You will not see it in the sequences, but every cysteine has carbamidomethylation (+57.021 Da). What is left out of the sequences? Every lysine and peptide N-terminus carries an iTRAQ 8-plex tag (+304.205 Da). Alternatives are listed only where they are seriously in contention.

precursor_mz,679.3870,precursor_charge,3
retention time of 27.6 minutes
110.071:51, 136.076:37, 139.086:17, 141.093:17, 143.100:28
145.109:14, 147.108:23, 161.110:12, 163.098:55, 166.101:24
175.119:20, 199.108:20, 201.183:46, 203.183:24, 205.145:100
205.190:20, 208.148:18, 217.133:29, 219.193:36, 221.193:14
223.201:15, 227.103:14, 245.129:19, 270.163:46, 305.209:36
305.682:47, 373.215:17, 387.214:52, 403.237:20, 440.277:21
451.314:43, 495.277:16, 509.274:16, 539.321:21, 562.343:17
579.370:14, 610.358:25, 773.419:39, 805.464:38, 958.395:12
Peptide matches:
#1 PHAYPFLTPEQK (confidence 0.99)
Modified residues: only the fixed ones; Molecular formula: C82[13C]14H146N22[15N]2O24; Explained intensity: 51%; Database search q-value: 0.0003; From protein: Fructose-bisphosphate aldolase (A0A162BDB6); Residues: 2-13; Organism: Ctenopharyngodon idella; Neutral mass: 2035.139 Da; Order not fixed by the main ion series: P1-H2, P5-F6, L7-T8, P9-E10
Labelled peaks: 387.214 [b4 2+], 110.071 [imm H], 305.682 [b3 2+], 270.163 [b2 2+], 451.314 [y1], 773.419 [b4], 805.464 [y4], 136.076 [imm Y], 305.209 [intact tag], 217.133 [internal PF-CO], 610.358 [b3], 539.321 [b2], 199.108 [internal TP], 403.237 [y4 2+], 245.129 [internal PF], 562.343 [y2-NH3], 509.274 [b6 2+], 227.103 [internal PE], 579.370 [y2]

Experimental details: The sample was digested using trypsin. The instrument in this experiment was Q Exactive.